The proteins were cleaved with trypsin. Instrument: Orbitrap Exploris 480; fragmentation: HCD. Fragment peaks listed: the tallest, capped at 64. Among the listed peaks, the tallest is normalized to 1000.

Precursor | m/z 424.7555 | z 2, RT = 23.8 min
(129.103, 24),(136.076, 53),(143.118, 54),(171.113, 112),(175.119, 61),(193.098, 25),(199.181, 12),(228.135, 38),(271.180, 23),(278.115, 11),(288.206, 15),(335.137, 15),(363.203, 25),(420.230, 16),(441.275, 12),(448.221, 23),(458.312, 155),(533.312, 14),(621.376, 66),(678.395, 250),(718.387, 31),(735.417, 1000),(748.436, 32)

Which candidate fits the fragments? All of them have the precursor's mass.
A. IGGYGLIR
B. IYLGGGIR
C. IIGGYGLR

A; IGGYGLIR.

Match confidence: very strong
Ion assignments: 175.119 y1, 288.206 y2, 458.312 y4, 621.376 y5, 678.395 y6, 735.417 y7, 171.113 b2, 228.135 b3, 448.221 b5, 271.180 y2-NH3, 718.387 y7-NH3, 143.118 a2, 278.115 internal-GGY, 335.137 internal-GGYG, 136.076 imm(Y)